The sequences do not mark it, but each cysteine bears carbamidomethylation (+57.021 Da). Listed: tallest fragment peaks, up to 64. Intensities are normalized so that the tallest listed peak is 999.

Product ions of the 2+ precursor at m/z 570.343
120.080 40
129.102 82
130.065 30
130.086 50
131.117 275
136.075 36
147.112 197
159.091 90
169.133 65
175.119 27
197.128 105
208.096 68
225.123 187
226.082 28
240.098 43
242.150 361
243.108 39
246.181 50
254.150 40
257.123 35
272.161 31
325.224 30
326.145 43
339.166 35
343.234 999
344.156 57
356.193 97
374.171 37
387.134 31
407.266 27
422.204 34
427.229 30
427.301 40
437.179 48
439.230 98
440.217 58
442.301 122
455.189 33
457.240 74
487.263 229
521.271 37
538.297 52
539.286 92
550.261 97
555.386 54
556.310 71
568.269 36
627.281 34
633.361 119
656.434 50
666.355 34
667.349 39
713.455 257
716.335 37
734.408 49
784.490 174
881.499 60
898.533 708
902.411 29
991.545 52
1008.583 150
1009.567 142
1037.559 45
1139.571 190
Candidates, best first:
1. LQNAGTLVPVK - very strong, 99%
Modifications: none
Matched intensity: 64%
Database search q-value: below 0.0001
Precursor neutral mass: 1138.671 Da
Order not shown by the fragments: L1-Q2
Fragment annotation: 129.102 is y1-H2O, 130.086 is y1-NH3, 147.112 is y1, 169.133 is VP-CO internal, 197.128 is VP internal, 225.123 is b2-NH3, 242.150 is b2, 243.108 is QN internal, 246.181 is y2, 254.150 is GTL-H2O internal, 272.161 is GTL internal, 325.224 is y3-H2O, 339.166 is b3-NH3, 343.234 is y3, 344.156 is NAGT internal, 356.193 is b3, 427.229 is b4, 442.301 is y4, 555.386 is y5, 568.269 is b6-NH3, 656.434 is y6, 713.455 is y7, 784.490 is y8, 881.499 is y9-NH3, 898.533 is y9, 1008.583 is y10-H2O, 1009.567 is y10-NH3

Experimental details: Cleaved with trypsin. MS/MS acquired on Orbitrap Fusion Lumos.